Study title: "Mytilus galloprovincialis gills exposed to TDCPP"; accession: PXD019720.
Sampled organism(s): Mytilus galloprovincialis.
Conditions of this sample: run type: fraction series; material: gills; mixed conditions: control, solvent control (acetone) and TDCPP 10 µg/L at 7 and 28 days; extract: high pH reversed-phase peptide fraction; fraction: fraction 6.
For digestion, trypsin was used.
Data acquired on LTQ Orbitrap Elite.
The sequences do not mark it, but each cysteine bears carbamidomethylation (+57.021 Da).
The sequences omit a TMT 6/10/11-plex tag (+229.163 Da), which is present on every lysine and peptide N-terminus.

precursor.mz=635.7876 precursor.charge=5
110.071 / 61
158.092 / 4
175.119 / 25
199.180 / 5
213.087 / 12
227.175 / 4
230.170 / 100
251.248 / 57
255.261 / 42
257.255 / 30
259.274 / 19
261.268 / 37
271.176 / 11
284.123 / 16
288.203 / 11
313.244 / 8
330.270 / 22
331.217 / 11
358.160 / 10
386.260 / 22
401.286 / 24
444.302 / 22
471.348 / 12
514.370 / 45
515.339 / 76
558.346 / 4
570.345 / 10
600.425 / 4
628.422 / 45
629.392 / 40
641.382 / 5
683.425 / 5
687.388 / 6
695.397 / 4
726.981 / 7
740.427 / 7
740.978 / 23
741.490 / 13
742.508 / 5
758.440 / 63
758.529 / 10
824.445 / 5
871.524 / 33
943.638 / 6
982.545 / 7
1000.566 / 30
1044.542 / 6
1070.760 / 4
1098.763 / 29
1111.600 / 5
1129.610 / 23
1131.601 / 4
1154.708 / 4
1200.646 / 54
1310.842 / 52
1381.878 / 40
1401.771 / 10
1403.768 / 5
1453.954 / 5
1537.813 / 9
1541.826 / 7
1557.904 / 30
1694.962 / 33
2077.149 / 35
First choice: TLAIIKPDAVHKAEEIEDIILR
Match probability: 99%
Other possibilities: none close
PTMs: only the fixed ones | Formula: C136[13C]12H251N32[15N]3O40 | Precursor error: +0.6 ppm | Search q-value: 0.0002 | Protein: Nucleoside diphosphate kinase homolog 5 (MGAL_10B026190, A0A8B6DBB7) | Residues: 20-41 | Organism: Mytilus galloprovincialis | Precursor neutral mass: 3173.902 Da
Marked peaks: 230.17: tag ion | 515.34: b3 | 758.44: y6 | 110.07: immonium H | 1200.65: y10 | 1310.84: b8 | 628.42: b4 | 514.37: y4 | 1381.88: b9 | 629.39: y5 | 2077.15: y16 | 1694.96: y12 | 871.52: y7 | 1557.90: y11 | 1000.57: y8 | 1098.76: b6 | 175.12: y1 | 401.29: y3 | 1129.61: y9 | 740.98: b10^2 | 444.30: b2 | 284.12: internal PDA | 471.35: internal IK | 213.09: internal PD | 331.22: b1 | 288.20: y2 | 271.18: y2-NH3 | 570.35: internal KPD | 358.16: internal IED | 740.43: y6-H2O | 687.39: internal KAEE | 683.43: internal IKPD | 1111.60: y9-H2O | 199.18: internal II-CO | 641.38: internal KPDA | 600.43: a4 | 558.35: internal KAE | 158.09: y1-NH3 | 227.18: internal II